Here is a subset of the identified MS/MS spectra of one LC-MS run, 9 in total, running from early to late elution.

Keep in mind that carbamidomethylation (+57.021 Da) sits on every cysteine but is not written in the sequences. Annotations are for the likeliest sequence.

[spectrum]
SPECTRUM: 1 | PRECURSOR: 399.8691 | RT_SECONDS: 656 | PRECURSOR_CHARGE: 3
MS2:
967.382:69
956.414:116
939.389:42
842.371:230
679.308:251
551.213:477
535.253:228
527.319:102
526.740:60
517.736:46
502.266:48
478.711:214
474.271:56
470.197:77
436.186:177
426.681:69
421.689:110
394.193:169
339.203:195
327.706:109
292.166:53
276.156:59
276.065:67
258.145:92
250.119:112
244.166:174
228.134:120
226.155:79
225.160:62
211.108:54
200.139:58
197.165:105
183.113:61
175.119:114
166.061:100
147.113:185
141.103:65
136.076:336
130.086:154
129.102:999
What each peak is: 129.102 (y(1)-H2O), 551.213 (y(4)), 136.076 (Imm-Y), 679.308 (y(5)), 842.371 (y(6)), 535.253 (y(8)++), 478.711 (y(7)++), 339.203 (b(3)-NH3), 147.113 (y(1)), 436.186 (y(3)), 394.193 (prec-NH3+++), 130.086 (y(1)-NH3), 228.134 (internal LN), 956.414 (y(7)), 421.689 (y(6)++), 258.145 (y(2)-H2O), 470.197 (y(7)-NH3++), 276.065 (internal DC), 225.160 (b(2)-NH3), 526.740 (y(8)-NH3++), 276.156 (y(2)), 200.139 (internal LN-CO), 292.166 (internal YK), 502.266 (b(4)-NH3), 517.736 (b(8)-NH3++), 939.389 (y(7)-NH3)
Interpretation: KLNYKDCEK
Probability correct: 0.99

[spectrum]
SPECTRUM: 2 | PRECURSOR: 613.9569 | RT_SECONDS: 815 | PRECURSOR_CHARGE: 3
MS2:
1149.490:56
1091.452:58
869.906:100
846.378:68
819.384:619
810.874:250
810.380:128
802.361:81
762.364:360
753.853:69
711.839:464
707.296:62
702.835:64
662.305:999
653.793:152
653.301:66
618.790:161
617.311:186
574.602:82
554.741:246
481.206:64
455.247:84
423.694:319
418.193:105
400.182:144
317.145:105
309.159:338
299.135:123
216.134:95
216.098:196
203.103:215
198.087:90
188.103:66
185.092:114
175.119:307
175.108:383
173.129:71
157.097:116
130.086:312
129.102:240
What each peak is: 662.305 (y(11)++), 819.384 (y(14)++), 711.839 (y(12)++), 175.108 (a(2)), 762.364 (y(13)++), 309.159 (y(5)++), 423.694 (y(7)++), 175.119 (y(1)), 810.874 (y(14)-NH3++), 554.741 (y(9)++), 203.103 (b(2)), 216.098 (internal TN), 617.311 (y(5)), 618.790 (y(10)++), 653.793 (y(11)-NH3++), 400.182 (b(4)-H2O), 810.380 (y(14)-H2O++), 299.135 (b(3)-H2O), 185.092 (b(2)-H2O), 418.193 (b(4)), 317.145 (b(3)), 869.906 (y(15)++), 216.134 (internal SK), 198.087 (internal TN-H2O), 753.853 (y(13)-NH3++), 846.378 (y(7)), 188.103 (internal TN-CO), 653.301 (y(11)-H2O++), 481.206 (y(8)++), 702.835 (y(12)-H2O++), 1091.452 (y(9)-NH3)
Interpretation: TTNTVSKFDNN[Deamidated]GNRDR
Probability correct: 0.98

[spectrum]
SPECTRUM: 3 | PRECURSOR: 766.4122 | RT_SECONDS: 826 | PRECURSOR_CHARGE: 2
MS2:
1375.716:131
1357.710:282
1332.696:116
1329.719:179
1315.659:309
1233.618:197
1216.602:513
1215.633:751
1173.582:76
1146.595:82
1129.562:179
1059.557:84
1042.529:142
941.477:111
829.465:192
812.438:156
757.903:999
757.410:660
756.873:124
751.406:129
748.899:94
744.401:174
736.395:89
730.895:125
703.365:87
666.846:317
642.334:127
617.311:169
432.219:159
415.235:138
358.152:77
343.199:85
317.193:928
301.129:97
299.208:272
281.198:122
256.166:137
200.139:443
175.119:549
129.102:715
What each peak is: 757.903 (prec-NH3++), 317.193 (y(3)), 1215.633 (b(12)), 757.410 (prec-H2O++), 175.119 (y(1)), 1216.602 (y(12)-NH3), 200.139 (b(2)), 666.846 (y(13)++), 1315.659 (y(13)-NH3), 1357.710 (b(14)), 299.208 (b(3)), 1233.618 (y(12)), 829.465 (y(8)), 1129.562 (y(11)-NH3), 1329.719 (a(14)), 617.311 (y(12)++), 432.219 (y(4)), 812.438 (y(8)-NH3), 1042.529 (y(10)-NH3), 415.235 (y(8)++), 642.334 (y(6)-NH3), 730.895 (y(14)++), 281.198 (b(3)-H2O), 1332.696 (y(13)), 941.477 (y(9)-NH3), 703.365 (b(7)), 1059.557 (y(10)), 1146.595 (y(11))
Interpretation: AKVSSTEAVARDAAR
Probability correct: 0.99

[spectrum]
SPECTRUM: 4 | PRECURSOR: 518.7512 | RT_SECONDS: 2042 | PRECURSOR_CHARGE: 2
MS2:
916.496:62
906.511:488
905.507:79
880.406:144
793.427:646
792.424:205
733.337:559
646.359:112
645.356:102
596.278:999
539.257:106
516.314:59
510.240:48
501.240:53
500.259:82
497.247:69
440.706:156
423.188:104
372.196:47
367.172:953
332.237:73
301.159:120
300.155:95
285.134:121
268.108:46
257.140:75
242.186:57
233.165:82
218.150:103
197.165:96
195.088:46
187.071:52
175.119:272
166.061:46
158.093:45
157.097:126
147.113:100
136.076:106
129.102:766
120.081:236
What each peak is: 596.278 (y(5)), 367.172 (y(6)++), 129.102 (a(1)), 733.337 (y(6)), 175.119 (y(1)), 120.081 (Imm-F), 440.706 (y(7)++), 880.406 (y(7)), 157.097 (b(1)), 285.134 (internal FH), 136.076 (Imm-Y), 539.257 (y(4)), 257.140 (internal FH-CO), 510.240 (prec-NH3++), 195.088 (internal HG), 158.093 (y(1)-NH3)
Interpretation: [Carbamyl]-LFHGNYSR
Probability correct: 0.99

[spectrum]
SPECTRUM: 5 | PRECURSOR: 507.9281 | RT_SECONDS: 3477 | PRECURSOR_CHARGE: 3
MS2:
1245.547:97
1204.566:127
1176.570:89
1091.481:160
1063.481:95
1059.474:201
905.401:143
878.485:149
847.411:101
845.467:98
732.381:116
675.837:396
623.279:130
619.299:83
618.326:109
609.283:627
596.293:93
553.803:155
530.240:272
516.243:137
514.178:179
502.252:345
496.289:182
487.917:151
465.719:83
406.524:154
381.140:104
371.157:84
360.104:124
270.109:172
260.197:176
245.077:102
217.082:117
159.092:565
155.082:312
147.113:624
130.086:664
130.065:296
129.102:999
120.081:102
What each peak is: 129.102 (y(1)-H2O), 130.086 (y(1)-NH3), 147.113 (y(1)), 159.092 (Imm-W), 675.837 (y(10)++), 502.252 (prec-NH3+++), 530.240 (b(8)-NH3++), 1059.474 (b(8)-NH3), 496.289 (y(7)++), 514.178 (b(4)-NH3), 260.197 (y(2)), 270.109 (b(2)-NH3), 553.803 (y(8)++), 878.485 (y(6)), 623.279 (b(9)-NH3++), 360.104 (internal DED), 217.082 (internal DE-CO), 618.326 (y(9)++), 245.077 (internal DE), 120.081 (Imm-F), 1245.547 (b(9)-NH3), 619.299 (internal FREW), 465.719 (b(7)-NH3++)
Interpretation: [Carbamyl]-KDEDLFREWLK
Probability correct: 0.99

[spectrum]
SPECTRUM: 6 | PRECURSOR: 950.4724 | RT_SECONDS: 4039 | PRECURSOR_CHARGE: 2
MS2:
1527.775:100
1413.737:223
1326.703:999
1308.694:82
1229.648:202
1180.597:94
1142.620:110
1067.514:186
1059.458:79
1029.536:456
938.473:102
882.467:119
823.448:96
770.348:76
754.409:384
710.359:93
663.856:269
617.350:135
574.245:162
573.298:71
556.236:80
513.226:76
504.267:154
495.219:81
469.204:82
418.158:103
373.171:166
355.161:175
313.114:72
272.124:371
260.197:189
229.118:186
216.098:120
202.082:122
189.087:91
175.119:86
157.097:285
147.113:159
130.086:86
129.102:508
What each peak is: 1326.703 (y(11)), 129.102 (a(1)), 1029.536 (y(8)), 754.409 (y(6)), 272.124 (b(2)), 157.097 (b(1)), 663.856 (y(11)++), 1413.737 (y(12)), 1229.648 (y(10)), 260.197 (y(2)), 229.118 (internal LD), 355.161 (b(3)-H2O), 373.171 (b(3)), 574.245 (b(5)), 147.113 (y(1)), 504.267 (y(4)), 617.350 (y(5)), 202.082 (internal NS), 216.098 (internal TN), 882.467 (y(7)), 1142.620 (y(9)), 418.158 (internal DTNS), 1527.775 (y(13)), 710.359 (internal PSIFQH), 130.086 (y(1)-NH3), 1308.694 (y(11)-H2O), 469.204 (b(4)-H2O), 495.219 (internal HLDE), 556.236 (b(5)-H2O)
Interpretation: [Carbamyl]-LDTNSPSIFQHLDELK
Probability correct: 0.99

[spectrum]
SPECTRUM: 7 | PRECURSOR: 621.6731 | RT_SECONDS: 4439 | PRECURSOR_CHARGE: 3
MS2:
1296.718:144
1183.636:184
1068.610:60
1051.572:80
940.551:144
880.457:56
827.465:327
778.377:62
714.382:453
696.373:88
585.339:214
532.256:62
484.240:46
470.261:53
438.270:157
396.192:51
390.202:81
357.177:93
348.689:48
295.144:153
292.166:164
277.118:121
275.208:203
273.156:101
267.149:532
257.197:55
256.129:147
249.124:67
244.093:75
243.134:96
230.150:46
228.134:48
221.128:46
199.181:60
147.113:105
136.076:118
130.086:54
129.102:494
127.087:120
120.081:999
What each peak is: 120.081 (Imm-F), 129.102 (y(1)-H2O), 714.382 (y(5)), 827.465 (y(6)), 585.339 (y(4)), 275.208 (y(2)), 1183.636 (y(9)), 292.166 (internal YK), 438.270 (y(3)), 940.551 (y(7)), 1296.718 (y(10)), 277.118 (internal EF), 136.076 (Imm-Y), 147.113 (y(1)), 243.134 (internal IE), 357.177 (internal LDQ), 696.373 (y(5)-H2O), 390.202 (internal IEF), 244.093 (internal DQ), 249.124 (internal FT), 778.377 (b(6)-NH3), 1068.610 (y(8)), 257.197 (y(2)-H2O), 130.086 (y(1)-NH3), 470.261 (internal LDQL), 348.689 (y(5)-H2O++), 221.128 (internal FT-CO), 230.150 (internal TK)
Interpretation: [Carbamyl]-FFTKLDQLIEFYKK
Probability correct: 0.95

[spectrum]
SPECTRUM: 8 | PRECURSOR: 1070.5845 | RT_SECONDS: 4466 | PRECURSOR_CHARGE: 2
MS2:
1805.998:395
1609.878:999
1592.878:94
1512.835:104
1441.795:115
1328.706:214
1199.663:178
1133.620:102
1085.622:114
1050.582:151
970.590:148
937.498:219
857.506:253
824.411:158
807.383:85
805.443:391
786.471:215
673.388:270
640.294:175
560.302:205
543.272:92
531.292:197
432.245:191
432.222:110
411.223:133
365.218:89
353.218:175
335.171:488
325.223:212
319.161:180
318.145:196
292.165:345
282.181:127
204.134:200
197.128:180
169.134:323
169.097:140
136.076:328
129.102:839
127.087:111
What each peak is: 1609.878 (y(15)), 129.102 (y(1)-H2O), 335.171 (b(2)), 1805.998 (y(17)), 805.443 (y(15)++), 136.076 (Imm-Y), 169.134 (internal PV-CO), 673.388 (y(6)), 857.506 (y(8)), 786.471 (y(7)), 1328.706 (y(12)), 325.223 (internal KPV), 560.302 (y(5)), 204.134 (y(2)), 531.292 (b(4)), 318.145 (b(2)-NH3), 432.245 (y(4)), 197.128 (internal PV), 319.161 (y(3)), 1199.663 (y(11)), 640.294 (internal PALEND), 970.590 (y(9)), 169.097 (internal PA), 411.223 (internal PALE), 282.181 (internal PAL), 1441.795 (y(13)), 1085.622 (y(10)), 432.222 (b(3)), 1512.835 (y(14)), 543.272 (y(5)-NH3), 365.218 (internal PVPA)
Interpretation: [Carbamyl]-YKPVPALENDLALLQLDGK
Probability correct: 0.95

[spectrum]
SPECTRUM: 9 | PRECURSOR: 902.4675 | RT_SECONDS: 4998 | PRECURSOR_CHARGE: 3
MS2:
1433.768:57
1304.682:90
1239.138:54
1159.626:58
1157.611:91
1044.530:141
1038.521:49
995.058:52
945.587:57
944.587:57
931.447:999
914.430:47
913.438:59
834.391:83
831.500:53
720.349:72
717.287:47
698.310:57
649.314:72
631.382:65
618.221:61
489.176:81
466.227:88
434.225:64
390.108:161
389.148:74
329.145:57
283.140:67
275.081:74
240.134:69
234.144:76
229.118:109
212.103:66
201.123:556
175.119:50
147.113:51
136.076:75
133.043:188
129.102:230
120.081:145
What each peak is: 931.447 (y(9)), 201.123 (a(2)), 129.102 (y(1)-H2O), 133.043 (Imm-C(cam)), 390.108 (internal CND), 120.081 (Imm-F), 1044.530 (y(10)), 229.118 (b(2)), 1157.611 (y(11)), 1304.682 (y(12)), 466.227 (y(9)++), 834.391 (y(8)), 489.176 (internal CNDV), 234.144 (y(2)), 275.081 (internal CN), 389.148 (b(3)), 720.349 (y(7)), 649.314 (y(6)), 283.140 (internal PNA), 212.103 (internal PN), 434.225 (y(4)), 618.221 (b(5)), 913.438 (y(9)-H2O), 329.145 (internal NDV), 147.113 (y(1)), 717.287 (b(6))
Interpretation: DICNDVLSLLEKFLIPNASQAESK selected as M+1
Probability correct: 0.90

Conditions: Sample source (organism): Homo sapiens. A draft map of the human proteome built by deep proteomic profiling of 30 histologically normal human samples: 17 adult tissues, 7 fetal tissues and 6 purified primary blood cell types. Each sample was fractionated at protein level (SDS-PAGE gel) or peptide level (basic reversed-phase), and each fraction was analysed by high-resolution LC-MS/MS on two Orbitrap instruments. Recorded for this sample: clinical group: histologically normal; time: adult; material: natural killer cells; extract: basic reversed-phase peptide fractionation; method: basic reversed-phase fractionation, LTQ Orbitrap Elite; fraction: 01. Peptides were generated by digestion with trypsin. The peptide ions were fragmented by HCD.